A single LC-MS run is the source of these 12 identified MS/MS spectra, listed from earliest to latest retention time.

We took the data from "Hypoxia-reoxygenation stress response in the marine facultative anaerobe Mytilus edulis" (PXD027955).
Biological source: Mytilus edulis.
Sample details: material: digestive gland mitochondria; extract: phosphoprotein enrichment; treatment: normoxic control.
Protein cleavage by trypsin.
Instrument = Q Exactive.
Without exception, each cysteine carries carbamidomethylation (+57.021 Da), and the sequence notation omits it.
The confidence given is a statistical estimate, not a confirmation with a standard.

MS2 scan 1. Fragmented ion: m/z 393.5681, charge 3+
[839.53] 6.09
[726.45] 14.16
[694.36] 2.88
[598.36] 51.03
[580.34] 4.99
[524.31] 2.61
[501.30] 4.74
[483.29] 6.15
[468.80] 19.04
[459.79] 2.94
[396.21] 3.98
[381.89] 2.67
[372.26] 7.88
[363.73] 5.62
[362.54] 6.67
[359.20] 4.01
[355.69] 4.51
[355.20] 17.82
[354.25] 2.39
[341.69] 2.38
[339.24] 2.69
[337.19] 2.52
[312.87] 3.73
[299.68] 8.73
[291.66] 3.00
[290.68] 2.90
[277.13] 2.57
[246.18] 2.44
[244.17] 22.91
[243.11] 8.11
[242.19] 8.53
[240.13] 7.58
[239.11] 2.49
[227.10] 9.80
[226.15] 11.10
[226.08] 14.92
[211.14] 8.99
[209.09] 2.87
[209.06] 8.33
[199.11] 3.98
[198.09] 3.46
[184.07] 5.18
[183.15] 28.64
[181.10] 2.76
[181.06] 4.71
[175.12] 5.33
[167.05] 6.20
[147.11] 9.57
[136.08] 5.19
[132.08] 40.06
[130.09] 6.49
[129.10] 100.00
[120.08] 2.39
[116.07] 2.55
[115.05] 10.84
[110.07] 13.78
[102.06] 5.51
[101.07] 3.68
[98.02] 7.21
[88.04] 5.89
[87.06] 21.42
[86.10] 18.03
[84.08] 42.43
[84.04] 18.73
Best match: NQPLKPEKPK
Confidence: confident
Modified residues: none
Mass error: +0.5 ppm
Cleavages seen: 8 of 9
Precursor neutral mass: 1177.682 Da
Peak annotations: 84.04 -> immonium E-H2O, 84.08 -> immonium K-NH3, 86.10 -> immonium L/I, 87.06 -> a1, 101.07 -> immonium Q, 102.06 -> immonium E, 129.10 -> y1-H2O, 130.09 -> y1-NH3, 147.11 -> y1, 226.08 -> b2-NH3, 226.15 -> y2-H2O, 243.11 -> b2, 244.17 -> y2, 290.68 -> y5-H2O++, 299.68 -> y5++, 312.87 -> y8+++, 337.19 -> int. KPE-H2O, 339.24 -> int. PLK, 354.25 -> y3-H2O, 355.20 -> int. KPE, 363.73 -> y6++, 372.26 -> y3, 459.79 -> y8-H2O++, 468.80 -> y8++, 483.29 -> y4-H2O, 501.30 -> y4, 524.31 -> y9-NH3++, 580.34 -> y5-H2O, 598.36 -> y5, 726.45 -> y6, 839.53 -> y7

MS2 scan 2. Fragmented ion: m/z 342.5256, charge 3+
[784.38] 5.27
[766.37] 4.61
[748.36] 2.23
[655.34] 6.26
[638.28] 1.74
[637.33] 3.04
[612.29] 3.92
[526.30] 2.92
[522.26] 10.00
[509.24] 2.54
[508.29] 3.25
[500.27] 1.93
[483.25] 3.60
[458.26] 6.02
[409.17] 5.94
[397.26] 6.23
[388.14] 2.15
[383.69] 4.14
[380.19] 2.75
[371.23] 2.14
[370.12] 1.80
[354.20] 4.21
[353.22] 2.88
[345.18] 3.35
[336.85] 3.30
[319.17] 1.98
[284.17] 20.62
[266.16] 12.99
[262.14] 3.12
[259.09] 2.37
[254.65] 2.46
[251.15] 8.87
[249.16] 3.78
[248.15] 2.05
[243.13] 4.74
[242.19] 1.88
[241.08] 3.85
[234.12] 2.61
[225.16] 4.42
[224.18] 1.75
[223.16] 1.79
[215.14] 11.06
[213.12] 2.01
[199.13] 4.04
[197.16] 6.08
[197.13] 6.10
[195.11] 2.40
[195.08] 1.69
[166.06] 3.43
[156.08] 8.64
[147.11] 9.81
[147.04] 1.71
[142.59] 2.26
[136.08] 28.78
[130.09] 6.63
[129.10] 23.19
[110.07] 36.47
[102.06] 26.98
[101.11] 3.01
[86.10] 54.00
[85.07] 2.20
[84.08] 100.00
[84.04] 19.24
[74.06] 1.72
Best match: KLEEEIHK
Confidence: confident
Modified residues: none
Mass error: -0.3 ppm
Cleavages seen: 6 of 7
Precursor neutral mass: 1024.555 Da
Peak annotations: 74.06 -> y1++, 84.04 -> immonium E-H2O, 84.08 -> immonium K-NH3, 86.10 -> immonium L/I, 101.11 -> a1, 102.06 -> immonium E, 110.07 -> immonium H, 129.10 -> y1-H2O, 130.09 -> y1-NH3, 142.59 -> y2++, 147.11 -> y1, 199.13 -> y3++, 224.18 -> b2-H2O, 225.16 -> b2-NH3, 242.19 -> b2, 254.65 -> y4-H2O++, 266.16 -> y2-H2O, 284.17 -> y2, 319.17 -> y5-H2O++, 336.85 -> precursor-NH3+++, 353.22 -> b3-H2O, 354.20 -> b3-NH3, 370.12 -> int. EEE-H2O, 371.23 -> b3, 380.19 -> int. EIH, 383.69 -> y6-H2O++, 388.14 -> int. EEE, 397.26 -> y3, 500.27 -> b4, 508.29 -> y4-H2O, 509.24 -> int. EEIH, 526.30 -> y4, 612.29 -> b5-NH3, 637.33 -> y5-H2O, 655.34 -> y5, 766.37 -> y6-H2O, 784.38 -> y6

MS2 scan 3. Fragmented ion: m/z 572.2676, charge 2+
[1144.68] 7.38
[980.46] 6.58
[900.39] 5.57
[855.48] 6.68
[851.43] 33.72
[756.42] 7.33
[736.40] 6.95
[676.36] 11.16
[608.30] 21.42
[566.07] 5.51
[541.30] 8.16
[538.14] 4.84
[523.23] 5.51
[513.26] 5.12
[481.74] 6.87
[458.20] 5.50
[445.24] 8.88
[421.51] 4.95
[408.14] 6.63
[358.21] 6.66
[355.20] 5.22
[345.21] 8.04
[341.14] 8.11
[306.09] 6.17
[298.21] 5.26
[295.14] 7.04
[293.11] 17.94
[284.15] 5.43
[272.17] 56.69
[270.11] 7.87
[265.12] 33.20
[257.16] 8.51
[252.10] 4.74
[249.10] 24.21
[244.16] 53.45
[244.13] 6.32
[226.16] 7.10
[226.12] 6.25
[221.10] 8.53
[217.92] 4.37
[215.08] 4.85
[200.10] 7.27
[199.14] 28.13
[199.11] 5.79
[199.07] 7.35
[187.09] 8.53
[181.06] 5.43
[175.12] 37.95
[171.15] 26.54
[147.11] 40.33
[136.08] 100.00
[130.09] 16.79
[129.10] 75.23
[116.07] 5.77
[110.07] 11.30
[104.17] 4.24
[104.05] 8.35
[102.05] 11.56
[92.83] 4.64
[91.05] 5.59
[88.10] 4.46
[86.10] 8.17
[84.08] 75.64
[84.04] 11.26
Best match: YEDKYSNPK
Confidence: confident
Modified residues: none
Mass error: -3.3 ppm
Cleavages seen: 8 of 8
Precursor neutral mass: 1142.521 Da
Peak annotations: 84.04 -> immonium E-H2O, 84.08 -> immonium K-NH3, 102.05 -> immonium E, 129.10 -> y1-H2O, 130.09 -> y1-NH3, 136.08 -> immonium Y, 147.11 -> y1, 226.16 -> y2-H2O, 244.16 -> y2, 265.12 -> a2, 293.11 -> b2, 341.14 -> b5-H2O++, 358.21 -> y3, 408.14 -> b3, 445.24 -> y4, 481.74 -> y8-H2O++, 608.30 -> y5, 736.40 -> y6, 851.43 -> y7, 900.39 -> b7, 980.46 -> y8

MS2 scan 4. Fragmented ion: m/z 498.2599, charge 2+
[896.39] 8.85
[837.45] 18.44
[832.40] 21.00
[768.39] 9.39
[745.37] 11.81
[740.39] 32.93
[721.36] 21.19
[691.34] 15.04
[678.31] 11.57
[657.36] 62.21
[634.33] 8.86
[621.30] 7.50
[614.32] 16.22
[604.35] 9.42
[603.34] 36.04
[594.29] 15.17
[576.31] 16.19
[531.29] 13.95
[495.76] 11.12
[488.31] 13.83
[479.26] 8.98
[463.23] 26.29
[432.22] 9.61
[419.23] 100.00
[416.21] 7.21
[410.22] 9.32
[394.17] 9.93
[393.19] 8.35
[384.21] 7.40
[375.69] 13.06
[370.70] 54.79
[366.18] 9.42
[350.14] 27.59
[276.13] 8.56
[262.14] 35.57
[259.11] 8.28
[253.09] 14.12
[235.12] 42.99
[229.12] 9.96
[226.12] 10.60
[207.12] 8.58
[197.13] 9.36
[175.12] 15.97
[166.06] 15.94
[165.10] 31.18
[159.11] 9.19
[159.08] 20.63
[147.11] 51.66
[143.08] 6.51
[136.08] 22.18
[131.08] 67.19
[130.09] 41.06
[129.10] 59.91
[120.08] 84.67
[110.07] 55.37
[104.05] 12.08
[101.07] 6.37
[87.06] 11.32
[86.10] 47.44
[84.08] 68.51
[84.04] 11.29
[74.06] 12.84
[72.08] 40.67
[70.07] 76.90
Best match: SAPHDLIDK
Confidence: confident
Modified residues: none
Mass error: -3.1 ppm
Cleavages seen: 7 of 8
Precursor neutral mass: 994.505 Da
Peak annotations: 70.07 -> immonium P, 84.08 -> immonium K-NH3, 86.10 -> immonium L/I, 110.07 -> immonium H, 129.10 -> y1-H2O, 130.09 -> y1-NH3, 131.08 -> a2, 147.11 -> y1, 159.08 -> b2, 207.12 -> int. PH-CO, 229.12 -> int. DL, 235.12 -> int. PH, 253.09 -> int. HD, 262.14 -> y2, 350.14 -> int. PHD, 366.18 -> int. HDL, 370.70 -> y6++, 393.19 -> b4, 410.22 -> y7-H2O++, 419.23 -> y7++, 463.23 -> int. PHDL, 479.26 -> int. HDLI, 488.31 -> y4, 576.31 -> int. PHDLI, 603.34 -> y5, 621.30 -> b6, 691.34 -> int. PHDLID, 740.39 -> y6, 837.45 -> y7

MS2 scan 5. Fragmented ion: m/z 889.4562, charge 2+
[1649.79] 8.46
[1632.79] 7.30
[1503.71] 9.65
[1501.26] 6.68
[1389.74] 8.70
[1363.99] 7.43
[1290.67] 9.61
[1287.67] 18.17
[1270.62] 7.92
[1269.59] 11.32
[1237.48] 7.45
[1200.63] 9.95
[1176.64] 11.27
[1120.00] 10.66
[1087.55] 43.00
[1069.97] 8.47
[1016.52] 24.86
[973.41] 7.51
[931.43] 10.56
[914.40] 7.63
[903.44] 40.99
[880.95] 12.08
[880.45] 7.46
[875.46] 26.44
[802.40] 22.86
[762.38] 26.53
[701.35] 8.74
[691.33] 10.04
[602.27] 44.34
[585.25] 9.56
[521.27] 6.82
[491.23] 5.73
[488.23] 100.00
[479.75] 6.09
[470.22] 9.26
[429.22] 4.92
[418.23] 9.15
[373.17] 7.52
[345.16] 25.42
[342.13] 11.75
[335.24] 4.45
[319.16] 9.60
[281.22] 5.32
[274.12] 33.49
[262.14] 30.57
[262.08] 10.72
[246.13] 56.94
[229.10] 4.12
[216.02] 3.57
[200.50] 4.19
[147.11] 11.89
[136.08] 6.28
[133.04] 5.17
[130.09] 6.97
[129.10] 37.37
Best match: KTCTSLAITTVNPEDK
Confidence: confident
Modified residues: only the fixed ones
Mass error: +2.9 ppm
Cleavages seen: 12 of 15
Precursor neutral mass: 1776.898 Da
Peak annotations: 129.10 -> y1-H2O, 130.09 -> y1-NH3, 133.04 -> immonium C(cam), 147.11 -> y1, 262.08 -> int. TC, 262.14 -> y2, 342.13 -> int. PED, 373.17 -> y3-H2O, 470.22 -> y4-H2O, 479.75 -> b9-H2O++, 488.23 -> y4, 491.23 -> b4, 585.25 -> y5-NH3, 602.27 -> y5, 691.33 -> b6, 701.35 -> y6, 762.38 -> b7, 802.40 -> y7, 875.46 -> b8, 880.45 -> precursor-H2O++, 880.95 -> precursor-NH3++, 903.44 -> y8, 1016.52 -> y9, 1087.55 -> y10, 1176.64 -> b11, 1200.63 -> y11, 1287.67 -> y12, 1290.67 -> b12, 1632.79 -> y15-NH3, 1649.79 -> y15

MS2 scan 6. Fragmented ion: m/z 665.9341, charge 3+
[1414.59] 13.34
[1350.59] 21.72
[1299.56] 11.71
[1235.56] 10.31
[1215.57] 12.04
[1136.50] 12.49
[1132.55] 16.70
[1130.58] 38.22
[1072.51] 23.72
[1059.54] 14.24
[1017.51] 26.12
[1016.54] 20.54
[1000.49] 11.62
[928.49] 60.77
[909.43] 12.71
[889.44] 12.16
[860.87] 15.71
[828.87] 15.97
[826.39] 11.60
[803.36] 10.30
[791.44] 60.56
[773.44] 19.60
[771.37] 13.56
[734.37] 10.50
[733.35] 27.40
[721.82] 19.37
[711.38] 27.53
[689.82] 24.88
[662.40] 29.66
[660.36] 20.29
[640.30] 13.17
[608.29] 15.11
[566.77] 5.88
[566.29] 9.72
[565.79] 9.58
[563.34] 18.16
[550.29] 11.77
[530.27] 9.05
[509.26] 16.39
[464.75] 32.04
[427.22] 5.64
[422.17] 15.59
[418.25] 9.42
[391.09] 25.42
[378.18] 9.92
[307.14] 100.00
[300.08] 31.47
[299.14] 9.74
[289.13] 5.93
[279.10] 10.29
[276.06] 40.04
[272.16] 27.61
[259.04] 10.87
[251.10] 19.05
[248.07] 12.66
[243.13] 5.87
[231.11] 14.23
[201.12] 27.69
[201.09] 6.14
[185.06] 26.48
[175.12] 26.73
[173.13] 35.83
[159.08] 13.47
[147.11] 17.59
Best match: DCDYYM(+15.99)DQRPTIDCK
Confidence: confident
Modified residues: oxidation on M6
Mass error: -0.2 ppm
Cleavages seen: 11 of 14
Precursor neutral mass: 1994.780 Da
Peak annotations: 147.11 -> y1, 248.07 -> a2, 276.06 -> b2, 289.13 -> y2-H2O, 307.14 -> y2, 391.09 -> b3, 422.17 -> y3, 509.26 -> y8++, 566.77 -> y9++, 608.29 -> y10-CH4SO++, 640.30 -> y10++, 689.82 -> y11-CH4SO++, 721.82 -> y11++, 733.35 -> y6, 803.36 -> y12++, 828.87 -> y13-CH4SO++, 860.87 -> y13++, 889.44 -> y7, 1000.49 -> y8-NH3, 1017.51 -> y8, 1132.55 -> y9, 1215.57 -> y10-CH4SO

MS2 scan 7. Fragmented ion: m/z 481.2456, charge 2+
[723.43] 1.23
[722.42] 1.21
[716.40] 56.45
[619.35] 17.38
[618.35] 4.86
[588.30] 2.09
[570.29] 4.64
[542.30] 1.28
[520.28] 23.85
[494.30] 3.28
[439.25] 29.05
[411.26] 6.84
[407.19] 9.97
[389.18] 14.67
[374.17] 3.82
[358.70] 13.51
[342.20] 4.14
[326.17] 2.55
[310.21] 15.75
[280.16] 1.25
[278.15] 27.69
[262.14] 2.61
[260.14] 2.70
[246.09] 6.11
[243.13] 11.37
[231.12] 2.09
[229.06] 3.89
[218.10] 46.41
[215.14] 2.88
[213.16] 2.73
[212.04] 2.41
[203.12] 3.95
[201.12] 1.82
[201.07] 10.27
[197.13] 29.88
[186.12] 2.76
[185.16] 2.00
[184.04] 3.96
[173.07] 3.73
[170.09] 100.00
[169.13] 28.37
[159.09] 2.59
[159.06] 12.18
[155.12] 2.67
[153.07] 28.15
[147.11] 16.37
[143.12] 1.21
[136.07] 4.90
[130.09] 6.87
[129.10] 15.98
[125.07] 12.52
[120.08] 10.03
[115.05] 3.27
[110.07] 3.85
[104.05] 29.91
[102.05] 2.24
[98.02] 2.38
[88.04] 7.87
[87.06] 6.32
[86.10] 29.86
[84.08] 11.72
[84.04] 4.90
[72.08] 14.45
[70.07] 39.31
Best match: NMPVLEMK
Confidence: confident
Modified residues: none
Mass error: -0.6 ppm
Cleavages seen: 6 of 7
Precursor neutral mass: 960.477 Da
Peak annotations: 70.07 -> immonium P, 72.08 -> immonium V, 84.04 -> immonium E-H2O, 84.08 -> immonium K-NH3, 86.10 -> immonium L/I, 87.06 -> a1, 102.05 -> immonium E, 104.05 -> immonium M, 129.10 -> y1-H2O, 130.09 -> y1-NH3, 147.11 -> y1, 169.13 -> int. PV-CO, 185.16 -> int. VL-CO, 197.13 -> int. PV, 213.16 -> int. VL, 215.14 -> int. LE-CO, 218.10 -> a2, 229.06 -> b2-NH3, 243.13 -> int. LE, 246.09 -> b2, 260.14 -> y2-H2O, 278.15 -> y2, 310.21 -> int. PVL, 342.20 -> int. VLE, 358.70 -> y6++, 374.17 -> int. LEM, 389.18 -> y3-H2O, 407.19 -> y3, 439.25 -> int. PVLE, 520.28 -> y4, 570.29 -> int. PVLEM, 619.35 -> y5, 716.40 -> y6

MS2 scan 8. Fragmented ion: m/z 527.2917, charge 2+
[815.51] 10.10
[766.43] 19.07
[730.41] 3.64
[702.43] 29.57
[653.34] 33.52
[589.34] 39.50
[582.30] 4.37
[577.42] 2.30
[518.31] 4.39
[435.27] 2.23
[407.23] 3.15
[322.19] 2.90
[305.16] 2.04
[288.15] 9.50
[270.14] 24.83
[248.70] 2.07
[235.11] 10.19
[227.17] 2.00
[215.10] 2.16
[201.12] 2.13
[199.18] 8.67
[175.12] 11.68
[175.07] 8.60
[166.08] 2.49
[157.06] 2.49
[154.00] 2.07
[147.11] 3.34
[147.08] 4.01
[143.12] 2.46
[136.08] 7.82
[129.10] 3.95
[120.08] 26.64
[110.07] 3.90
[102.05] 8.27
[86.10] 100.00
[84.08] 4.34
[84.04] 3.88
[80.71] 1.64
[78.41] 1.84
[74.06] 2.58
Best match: SSLIAM(+15.99)LFR
Confidence: confident
Modified residues: oxidation on M6
Mass error: -0.0 ppm
Cleavages seen: 7 of 8
Precursor neutral mass: 1052.569 Da
Peak annotations: 86.10 -> immonium L/I, 120.08 -> immonium F, 147.08 -> a2, 157.06 -> b2-H2O, 175.07 -> b2, 175.12 -> y1, 199.18 -> int. LI-CO, 201.12 -> int. SL, 227.17 -> int. LI, 270.14 -> b3-H2O, 288.15 -> b3, 305.16 -> y2-NH3, 322.19 -> y2, 435.27 -> y3, 518.31 -> y4-CH4SO, 582.30 -> y4, 589.34 -> y5-CH4SO, 653.34 -> y5, 702.43 -> y6-CH4SO, 766.43 -> y6, 815.51 -> y7-CH4SO

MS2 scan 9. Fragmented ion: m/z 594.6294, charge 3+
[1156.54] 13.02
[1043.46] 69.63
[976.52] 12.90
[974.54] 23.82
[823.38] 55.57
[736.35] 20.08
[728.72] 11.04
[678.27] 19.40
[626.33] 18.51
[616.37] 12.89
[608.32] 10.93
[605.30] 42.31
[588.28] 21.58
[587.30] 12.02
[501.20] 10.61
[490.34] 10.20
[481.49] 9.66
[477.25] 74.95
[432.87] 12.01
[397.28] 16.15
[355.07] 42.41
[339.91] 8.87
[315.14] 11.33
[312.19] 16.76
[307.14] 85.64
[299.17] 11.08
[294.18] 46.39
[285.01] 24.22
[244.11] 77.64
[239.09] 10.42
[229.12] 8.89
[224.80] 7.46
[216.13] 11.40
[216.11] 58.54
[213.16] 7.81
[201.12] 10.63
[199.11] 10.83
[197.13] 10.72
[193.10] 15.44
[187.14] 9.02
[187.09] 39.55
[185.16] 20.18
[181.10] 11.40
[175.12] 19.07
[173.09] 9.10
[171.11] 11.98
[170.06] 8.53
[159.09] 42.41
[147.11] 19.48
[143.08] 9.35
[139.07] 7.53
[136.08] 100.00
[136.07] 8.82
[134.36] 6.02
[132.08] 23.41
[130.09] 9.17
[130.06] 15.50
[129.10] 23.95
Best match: GWAPTLIGYSMQGICK
Confidence: confident
Modified residues: only the fixed ones
Mass error: +1.3 ppm
Cleavages seen: 10 of 15
Precursor neutral mass: 1780.866 Da
Peak annotations: 129.10 -> y1-H2O, 130.09 -> y1-NH3, 136.08 -> immonium Y, 147.11 -> y1, 159.09 -> immonium W, 171.11 -> int. IG, 181.10 -> int. PT-H2O, 199.11 -> int. PT, 216.11 -> a2, 244.11 -> b2, 294.18 -> int. PTL-H2O, 299.17 -> int. QGI, 307.14 -> y2, 312.19 -> int. PTL, 315.14 -> b3, 477.25 -> y4, 588.28 -> y5-NH3, 605.30 -> y5, 608.32 -> b6-H2O, 626.33 -> b6, 736.35 -> y6, 823.38 -> y7, 1043.46 -> y9, 1156.54 -> y10

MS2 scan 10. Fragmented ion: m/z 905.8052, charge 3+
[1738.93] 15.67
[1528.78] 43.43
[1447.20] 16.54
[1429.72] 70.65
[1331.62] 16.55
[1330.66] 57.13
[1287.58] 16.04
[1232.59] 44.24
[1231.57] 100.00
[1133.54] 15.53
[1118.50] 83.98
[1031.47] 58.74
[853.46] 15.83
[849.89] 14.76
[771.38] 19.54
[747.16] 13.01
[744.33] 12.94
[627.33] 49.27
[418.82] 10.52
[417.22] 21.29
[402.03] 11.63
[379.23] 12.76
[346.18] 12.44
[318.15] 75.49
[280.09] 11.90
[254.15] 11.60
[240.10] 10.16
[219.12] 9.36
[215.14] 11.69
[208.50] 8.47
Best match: GLM(+15.99)VVTGSESPIVVVLSGSMEPAFHR
Confidence: probable
Modified residues: oxidation on M3
Mass error: +6.1 ppm
Cleavages seen: 10 of 25
Precursor neutral mass: 2714.394 Da
Peak annotations: 254.15 -> b3-CH4SO, 318.15 -> b3, 346.18 -> int. M(+15.99)VV, 417.22 -> b4, 627.33 -> y5, 1031.47 -> y9, 1118.50 -> y10, 1231.57 -> y11, 1330.66 -> y12, 1429.72 -> y13, 1528.78 -> y14, 1738.93 -> y16

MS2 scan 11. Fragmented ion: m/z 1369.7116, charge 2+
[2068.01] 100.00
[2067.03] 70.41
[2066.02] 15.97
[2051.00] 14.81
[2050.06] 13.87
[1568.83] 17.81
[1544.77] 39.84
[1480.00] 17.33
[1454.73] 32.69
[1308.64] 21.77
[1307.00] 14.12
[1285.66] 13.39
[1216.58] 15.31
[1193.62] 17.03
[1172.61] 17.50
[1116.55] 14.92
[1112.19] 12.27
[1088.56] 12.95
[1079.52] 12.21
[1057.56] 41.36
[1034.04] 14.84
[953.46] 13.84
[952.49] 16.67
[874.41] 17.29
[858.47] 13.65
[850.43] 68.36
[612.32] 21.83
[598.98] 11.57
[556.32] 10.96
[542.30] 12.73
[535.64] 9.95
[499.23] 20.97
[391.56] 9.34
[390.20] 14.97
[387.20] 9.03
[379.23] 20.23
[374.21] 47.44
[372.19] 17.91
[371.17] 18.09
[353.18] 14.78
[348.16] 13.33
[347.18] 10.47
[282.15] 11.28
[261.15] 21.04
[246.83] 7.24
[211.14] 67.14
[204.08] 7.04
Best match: ISVPIYPCLQLFDLQTPSYIENK
Confidence: probable
Modified residues: only the fixed ones
Mass error: +1.8 ppm
Cleavages seen: 6 of 22
Precursor neutral mass: 2737.409 Da
Peak annotations: 261.15 -> y2, 372.19 -> y3-H2O, 379.23 -> b4-H2O, 390.20 -> y3, 850.43 -> y7, 1079.52 -> y9, 1454.73 -> y12, 2066.02 -> y17

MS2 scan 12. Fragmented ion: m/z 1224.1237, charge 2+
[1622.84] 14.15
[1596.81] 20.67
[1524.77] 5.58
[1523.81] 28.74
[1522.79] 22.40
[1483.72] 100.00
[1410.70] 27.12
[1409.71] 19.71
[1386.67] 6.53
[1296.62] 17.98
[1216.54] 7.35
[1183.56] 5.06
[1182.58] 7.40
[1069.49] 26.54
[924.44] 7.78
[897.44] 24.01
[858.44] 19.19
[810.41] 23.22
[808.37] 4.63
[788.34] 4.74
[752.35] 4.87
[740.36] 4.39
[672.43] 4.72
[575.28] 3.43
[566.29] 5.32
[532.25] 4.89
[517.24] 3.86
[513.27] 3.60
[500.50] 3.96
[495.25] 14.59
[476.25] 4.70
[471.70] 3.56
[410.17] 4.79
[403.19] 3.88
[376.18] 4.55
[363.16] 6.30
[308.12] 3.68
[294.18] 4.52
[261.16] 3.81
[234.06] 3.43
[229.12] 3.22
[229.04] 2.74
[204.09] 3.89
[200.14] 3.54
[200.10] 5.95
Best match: AQYIFEVLPGLGWDNLVNENR
Confidence: probable
Modified residues: none
Mass error: +1.9 ppm
Cleavages seen: 9 of 20
Precursor neutral mass: 2446.233 Da
Peak annotations: 200.10 -> b2, 363.16 -> b3, 376.18 -> int. FEV, 476.25 -> b4, 532.25 -> y4, 752.35 -> b6, 858.44 -> y7, 1386.67 -> y12, 1483.72 -> y13, 1596.81 -> y14